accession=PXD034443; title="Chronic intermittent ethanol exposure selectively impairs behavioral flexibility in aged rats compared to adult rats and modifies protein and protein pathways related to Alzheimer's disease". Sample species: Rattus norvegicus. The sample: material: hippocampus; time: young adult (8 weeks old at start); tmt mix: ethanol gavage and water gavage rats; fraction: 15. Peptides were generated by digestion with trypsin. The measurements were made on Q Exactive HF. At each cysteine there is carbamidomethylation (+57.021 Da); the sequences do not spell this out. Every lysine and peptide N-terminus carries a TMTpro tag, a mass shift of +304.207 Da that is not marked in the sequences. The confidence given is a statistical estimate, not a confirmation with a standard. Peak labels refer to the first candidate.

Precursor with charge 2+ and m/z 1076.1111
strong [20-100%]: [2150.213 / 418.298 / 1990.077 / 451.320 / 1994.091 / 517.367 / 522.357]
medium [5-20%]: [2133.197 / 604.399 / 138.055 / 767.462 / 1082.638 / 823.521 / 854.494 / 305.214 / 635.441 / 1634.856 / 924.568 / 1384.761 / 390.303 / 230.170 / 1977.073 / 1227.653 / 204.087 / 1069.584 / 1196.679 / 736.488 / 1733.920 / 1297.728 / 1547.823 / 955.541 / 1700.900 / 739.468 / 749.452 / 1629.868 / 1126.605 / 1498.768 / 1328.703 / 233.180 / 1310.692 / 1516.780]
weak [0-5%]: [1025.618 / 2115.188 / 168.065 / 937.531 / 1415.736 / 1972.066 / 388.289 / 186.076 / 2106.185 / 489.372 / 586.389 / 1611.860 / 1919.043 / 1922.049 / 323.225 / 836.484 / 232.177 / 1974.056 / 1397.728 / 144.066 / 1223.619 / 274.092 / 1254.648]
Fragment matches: 451.320 y1 | 522.357 y2 | 635.441 y3 | 736.488 y4 | 823.521 y5 | 924.568 y6 | 1025.618 y7 | 1082.638 y8 | 1196.679 y9 | 1297.728 y10 | 1384.761 y11 | 1547.823 y12 | 1634.856 y13 | 1733.920 y14 | 418.298 b1 | 517.367 b2 | 604.399 b3 | 767.462 b4 | 854.494 b5 | 955.541 b6 | 1069.584 b7 | 1126.605 b8 | 1227.653 b9 | 1328.703 b10 | 1415.736 b11 | 1516.780 b12 | 1629.868 b13 | 1700.900 b14 | 586.389 b3-H2O | 749.452 b4-H2O | 836.484 b5-H2O | 937.531 b6-H2O | 1310.692 b10-H2O | 1397.728 b11-H2O | 1498.768 b12-H2O | 1611.860 b13-H2O | 390.303 a1 | 489.372 a2 | 739.468 a4 | 305.214 tag ion
Match: LVSYSTNGTTSTLAK
Reliability: 99%
Not ruled out: nothing close
Mods: only the fixed ones
Formula: C82[13C]14H161N19[15N]4O31
Bond coverage: 14 of 14
Protein match: NAD(+) hydrolase SARM1 (Sarm1, D3ZUM2)
Residues: 377-391
Organism: Rattus norvegicus
Neutral mass: 2150.208 Da